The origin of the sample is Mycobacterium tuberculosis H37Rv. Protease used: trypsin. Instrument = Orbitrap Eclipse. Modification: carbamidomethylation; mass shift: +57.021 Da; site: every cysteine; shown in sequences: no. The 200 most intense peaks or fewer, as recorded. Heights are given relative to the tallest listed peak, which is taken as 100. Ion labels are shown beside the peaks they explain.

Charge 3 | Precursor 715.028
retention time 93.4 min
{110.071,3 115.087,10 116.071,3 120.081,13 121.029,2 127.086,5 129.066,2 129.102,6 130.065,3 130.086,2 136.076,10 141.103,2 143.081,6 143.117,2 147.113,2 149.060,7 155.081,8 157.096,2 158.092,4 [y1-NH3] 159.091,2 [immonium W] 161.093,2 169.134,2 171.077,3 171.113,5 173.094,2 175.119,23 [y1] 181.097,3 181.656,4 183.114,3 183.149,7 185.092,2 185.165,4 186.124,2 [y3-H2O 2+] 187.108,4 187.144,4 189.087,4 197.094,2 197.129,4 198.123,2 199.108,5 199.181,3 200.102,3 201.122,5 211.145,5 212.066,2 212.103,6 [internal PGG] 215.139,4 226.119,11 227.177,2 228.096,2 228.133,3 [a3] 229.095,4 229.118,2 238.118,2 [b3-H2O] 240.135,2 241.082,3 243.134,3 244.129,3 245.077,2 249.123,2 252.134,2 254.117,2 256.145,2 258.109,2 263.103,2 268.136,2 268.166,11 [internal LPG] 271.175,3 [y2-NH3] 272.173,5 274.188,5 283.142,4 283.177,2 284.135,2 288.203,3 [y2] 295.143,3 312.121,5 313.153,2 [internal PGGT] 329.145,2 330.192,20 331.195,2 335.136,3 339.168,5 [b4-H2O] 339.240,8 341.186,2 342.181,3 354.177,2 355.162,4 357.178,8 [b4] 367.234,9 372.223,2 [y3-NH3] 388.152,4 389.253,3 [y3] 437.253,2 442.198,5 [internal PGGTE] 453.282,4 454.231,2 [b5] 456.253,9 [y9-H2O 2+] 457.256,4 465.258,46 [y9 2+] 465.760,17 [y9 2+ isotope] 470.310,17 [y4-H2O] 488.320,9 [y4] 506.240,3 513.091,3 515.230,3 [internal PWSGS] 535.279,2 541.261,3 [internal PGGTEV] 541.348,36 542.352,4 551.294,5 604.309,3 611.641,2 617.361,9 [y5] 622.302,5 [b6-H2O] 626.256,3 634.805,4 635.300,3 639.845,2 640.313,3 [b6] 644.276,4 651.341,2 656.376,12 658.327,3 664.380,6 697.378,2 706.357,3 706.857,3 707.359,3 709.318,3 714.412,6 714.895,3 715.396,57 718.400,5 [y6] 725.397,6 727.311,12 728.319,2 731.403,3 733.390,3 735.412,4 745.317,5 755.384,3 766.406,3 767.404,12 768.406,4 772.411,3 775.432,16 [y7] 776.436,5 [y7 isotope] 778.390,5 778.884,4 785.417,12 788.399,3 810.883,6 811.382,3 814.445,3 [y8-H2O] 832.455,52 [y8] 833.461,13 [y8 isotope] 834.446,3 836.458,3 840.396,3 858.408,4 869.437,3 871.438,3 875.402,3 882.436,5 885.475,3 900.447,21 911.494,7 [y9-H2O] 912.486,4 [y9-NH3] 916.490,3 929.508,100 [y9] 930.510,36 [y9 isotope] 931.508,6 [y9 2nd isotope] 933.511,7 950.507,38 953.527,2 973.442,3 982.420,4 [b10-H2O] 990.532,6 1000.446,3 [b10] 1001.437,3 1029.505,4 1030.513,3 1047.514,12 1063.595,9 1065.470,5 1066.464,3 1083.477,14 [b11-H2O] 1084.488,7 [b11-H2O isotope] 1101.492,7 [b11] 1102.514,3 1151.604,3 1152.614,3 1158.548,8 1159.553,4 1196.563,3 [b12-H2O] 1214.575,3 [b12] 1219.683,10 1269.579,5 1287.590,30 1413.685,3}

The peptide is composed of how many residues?
The peptide is 21 residues long.

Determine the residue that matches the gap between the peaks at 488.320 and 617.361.
The spacing comes out at 129.041. That corresponds to glutamate (E), residue mass 129.043.

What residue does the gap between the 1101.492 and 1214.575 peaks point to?
Delta = 113.083; match: leucine or isoleucine (L/I) (residue mass 113.084).

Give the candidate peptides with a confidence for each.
{"TGPTPWSGSETLPGGTEVTLR": 0.99}

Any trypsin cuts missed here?
It has none.

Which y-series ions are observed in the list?
y1, y2, y3, y4, y5, y6, y7, y8 and y9.